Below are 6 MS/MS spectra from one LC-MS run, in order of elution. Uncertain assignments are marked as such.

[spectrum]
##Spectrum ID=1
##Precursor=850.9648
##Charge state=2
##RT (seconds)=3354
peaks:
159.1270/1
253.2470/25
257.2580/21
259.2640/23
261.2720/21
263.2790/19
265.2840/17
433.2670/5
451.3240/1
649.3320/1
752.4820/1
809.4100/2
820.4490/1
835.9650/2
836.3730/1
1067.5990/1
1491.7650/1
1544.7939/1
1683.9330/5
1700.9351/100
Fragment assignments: 451.3240 is y(1) | 752.4820 is y(4) | 433.2670 is b(1) | 1700.9351 is precursor
Top candidate: [TMTpro]-QQSEGDSTIK[TMTpro]
Probability correct: 90%
Modified residues: a TMTpro tag on the N-terminus and a TMTpro tag on K10
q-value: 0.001

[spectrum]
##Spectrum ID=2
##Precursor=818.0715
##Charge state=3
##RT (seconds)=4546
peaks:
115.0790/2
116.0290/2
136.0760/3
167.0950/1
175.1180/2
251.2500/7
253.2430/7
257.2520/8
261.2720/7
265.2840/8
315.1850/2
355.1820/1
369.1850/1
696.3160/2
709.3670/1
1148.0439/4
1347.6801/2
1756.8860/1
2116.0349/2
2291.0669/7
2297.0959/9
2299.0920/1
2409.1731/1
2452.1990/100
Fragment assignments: 175.1180 is y(1) | 709.3670 is y(12)(2+) | 696.3160 is b(3) | 1347.6801 is b(9) | 1756.8860 is b(13) | 2452.1990 is precursor | 136.0760 is immonium Y
Top candidate: [TMTpro]-AC[Carbamidomethyl]C[Carbamidomethyl]PLEGVRPSPQQTEYR
Probability correct: 90%
Modified residues: a TMTpro tag on the N-terminus, carbamidomethylation on C2 and carbamidomethylation on C3
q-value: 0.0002
Protein's organism: Cricetulus griseus

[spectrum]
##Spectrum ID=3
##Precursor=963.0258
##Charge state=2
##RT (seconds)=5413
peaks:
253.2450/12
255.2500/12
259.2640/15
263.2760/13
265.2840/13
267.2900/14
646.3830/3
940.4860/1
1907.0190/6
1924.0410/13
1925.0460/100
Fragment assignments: 940.4860 is y(6) | 646.3830 is b(3) | 1925.0460 is precursor
Top candidate: [TMTpro]-NLNPELGTDTDK[TMTpro]
Probability correct: 60%

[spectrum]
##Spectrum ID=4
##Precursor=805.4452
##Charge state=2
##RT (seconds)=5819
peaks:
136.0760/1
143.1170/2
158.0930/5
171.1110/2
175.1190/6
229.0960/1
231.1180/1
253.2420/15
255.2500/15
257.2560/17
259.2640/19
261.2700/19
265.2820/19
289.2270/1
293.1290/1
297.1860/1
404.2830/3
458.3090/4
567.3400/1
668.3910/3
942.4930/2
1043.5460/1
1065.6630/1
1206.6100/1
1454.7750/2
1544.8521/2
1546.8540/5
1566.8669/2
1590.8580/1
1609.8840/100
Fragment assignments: 175.1190 is y(1) | 458.3090 is y(4) | 942.4930 is y(9) | 1043.5460 is y(10) | 1206.6100 is y(11) | 404.2830 is b(1) | 567.3400 is b(2) | 668.3910 is b(3) | 158.0930 is y(1)-NH3 | 1609.8840 is precursor | 136.0760 is immonium Y
Top candidate: [TMTpro]-VYTPSNADIGLR
Probability correct: 90%
Modified residues: a TMTpro tag on the N-terminus
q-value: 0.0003

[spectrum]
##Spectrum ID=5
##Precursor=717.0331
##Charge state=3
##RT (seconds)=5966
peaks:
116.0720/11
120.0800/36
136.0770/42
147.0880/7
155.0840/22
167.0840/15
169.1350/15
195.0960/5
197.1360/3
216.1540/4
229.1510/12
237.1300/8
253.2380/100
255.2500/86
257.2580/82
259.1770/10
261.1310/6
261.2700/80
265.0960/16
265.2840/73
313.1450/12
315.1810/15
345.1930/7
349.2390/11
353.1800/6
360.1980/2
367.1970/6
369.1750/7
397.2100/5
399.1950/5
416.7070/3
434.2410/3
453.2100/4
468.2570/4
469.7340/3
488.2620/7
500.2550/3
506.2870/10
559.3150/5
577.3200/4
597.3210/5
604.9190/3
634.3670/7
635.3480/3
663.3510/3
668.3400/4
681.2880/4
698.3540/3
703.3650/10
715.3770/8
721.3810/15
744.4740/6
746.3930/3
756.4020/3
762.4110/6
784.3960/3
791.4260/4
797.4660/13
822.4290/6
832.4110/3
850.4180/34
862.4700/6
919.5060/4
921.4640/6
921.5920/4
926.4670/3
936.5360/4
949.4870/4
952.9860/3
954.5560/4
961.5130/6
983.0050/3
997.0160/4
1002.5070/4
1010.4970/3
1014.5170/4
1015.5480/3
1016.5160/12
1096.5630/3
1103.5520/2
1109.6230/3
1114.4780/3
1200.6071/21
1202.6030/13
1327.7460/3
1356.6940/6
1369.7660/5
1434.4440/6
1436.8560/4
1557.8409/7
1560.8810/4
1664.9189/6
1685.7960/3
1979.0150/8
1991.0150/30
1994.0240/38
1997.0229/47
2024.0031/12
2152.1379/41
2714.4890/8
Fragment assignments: 715.3770 is y(6) | 1016.5160 is y(9) | 1103.5520 is y(10) | 1200.6071 is y(11) | 506.2870 is b(3) | 577.3200 is b(4) | 721.3810 is b(6) | 850.4180 is b(7) | 949.4870 is b(8) | 698.3540 is y(6)-NH3 | 500.2550 is y(9)-NH3(2+) | 559.3150 is b(4)-H2O | 703.3650 is b(6)-H2O | 832.4110 is b(7)-H2O | 822.4290 is a(7) | 120.0800 is immonium F
Top candidate: [TMTpro]-GGSAGSEVPSPGFPENLSR
Probability correct: 90%
Modified residues: a TMTpro tag on the N-terminus
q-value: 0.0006

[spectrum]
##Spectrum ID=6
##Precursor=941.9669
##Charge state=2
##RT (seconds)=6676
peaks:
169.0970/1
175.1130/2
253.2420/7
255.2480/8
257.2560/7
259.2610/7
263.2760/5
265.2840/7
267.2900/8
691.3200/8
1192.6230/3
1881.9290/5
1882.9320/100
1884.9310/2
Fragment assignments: 691.3200 is y(6) | 1192.6230 is b(8) | 1882.9320 is precursor
Top candidate: [TMTpro]-C[Carbamidomethyl]ESLLGLDPATC[Carbamidomethyl]SR
Probability correct: 60%

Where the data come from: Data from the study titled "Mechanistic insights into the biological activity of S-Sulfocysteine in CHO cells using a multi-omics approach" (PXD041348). Sampled organism(s): Cricetulus griseus. Experimental condition: run type: fraction series; strain: CHO-K1 GS; material: cells; extract: tryptic peptides, high pH reversed-phase fraction; fraction: fraction 2. Protein cleavage by trypsin. These spectra were measured on timsTOF Pro.